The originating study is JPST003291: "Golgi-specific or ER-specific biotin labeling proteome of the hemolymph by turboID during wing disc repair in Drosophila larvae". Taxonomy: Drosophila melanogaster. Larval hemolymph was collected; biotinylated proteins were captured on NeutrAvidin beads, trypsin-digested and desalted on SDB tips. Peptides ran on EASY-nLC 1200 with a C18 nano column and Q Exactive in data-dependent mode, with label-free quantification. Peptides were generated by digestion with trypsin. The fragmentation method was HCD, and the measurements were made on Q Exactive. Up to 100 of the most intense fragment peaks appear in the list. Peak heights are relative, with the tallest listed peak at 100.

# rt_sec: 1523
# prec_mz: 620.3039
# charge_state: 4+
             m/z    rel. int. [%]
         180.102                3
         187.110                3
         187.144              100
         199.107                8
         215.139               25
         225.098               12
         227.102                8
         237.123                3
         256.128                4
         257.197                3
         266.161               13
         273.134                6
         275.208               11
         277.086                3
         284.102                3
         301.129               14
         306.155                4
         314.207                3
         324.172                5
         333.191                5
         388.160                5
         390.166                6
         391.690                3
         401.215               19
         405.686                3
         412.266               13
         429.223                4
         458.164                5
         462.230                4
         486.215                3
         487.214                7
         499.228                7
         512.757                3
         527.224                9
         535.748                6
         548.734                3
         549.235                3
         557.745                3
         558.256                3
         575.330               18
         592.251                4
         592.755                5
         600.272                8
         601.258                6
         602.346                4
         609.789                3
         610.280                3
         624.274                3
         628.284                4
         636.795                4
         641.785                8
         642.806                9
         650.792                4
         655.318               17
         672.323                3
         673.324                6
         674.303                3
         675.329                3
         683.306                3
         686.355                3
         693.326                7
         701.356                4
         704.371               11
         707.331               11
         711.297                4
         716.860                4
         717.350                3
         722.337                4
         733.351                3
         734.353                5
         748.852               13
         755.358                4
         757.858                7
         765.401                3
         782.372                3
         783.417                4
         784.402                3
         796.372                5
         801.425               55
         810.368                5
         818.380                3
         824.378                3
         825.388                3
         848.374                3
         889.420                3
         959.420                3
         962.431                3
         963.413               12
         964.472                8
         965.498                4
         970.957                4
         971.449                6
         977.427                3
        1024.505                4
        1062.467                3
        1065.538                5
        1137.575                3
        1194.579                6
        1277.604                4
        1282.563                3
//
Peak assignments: 187.14 (a2), 199.11 (int. PE-CO), 215.14 (b2), 225.10 (int. SH), 227.10 (int. PE), 257.20 (y2-H2O), 266.16 (int. HK), 273.13 (int. HY-CO), 275.21 (y2), 277.09 (int. M[Oxidation]E), 301.13 (int. HY), 314.21 (b3), 388.16 (int. SHY), 390.17 (int. LM[Oxidation]E), 401.22 (y6^2), 412.27 (y3), 429.22 (int. YHK), 512.76 (b8^2), 527.22 (int. HLM[Oxidation]E), 575.33 (y4), 642.81 (b10^2), 655.32 (int. PEYHK), 686.36 (y5-H2O), 693.33 (y15^3), 701.36 (b6), 704.37 (y5), 707.33 (b11^2), 722.34 (y16^3), 748.85 (b12-H2O^2), 755.36 (y17^3), 757.86 (b12^2), 783.42 (y6-H2O), 784.40 (y6-NH3), 796.37 (y12^2), 801.43 (y6), 889.42 (y13^2), 962.43 (y14-NH3^2), 970.96 (y14^2), 1024.51 (b8), 1065.54 (y8), 1137.58 (b9), 1194.58 (y9)
ID: TIVSHYWHLM[Oxidation]ETYPEYHKK (prob. 99%)
Formula: C116H164N28O31S | Mass error: +1.1 ppm | Explained intensity: 66% | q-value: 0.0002 | From protein: Larval serum protein 2 (Lsp2, Q24388) | Position in protein: 415-433 | Protein's organism: Drosophila melanogaster | Measured neutral mass: 2477.186 Da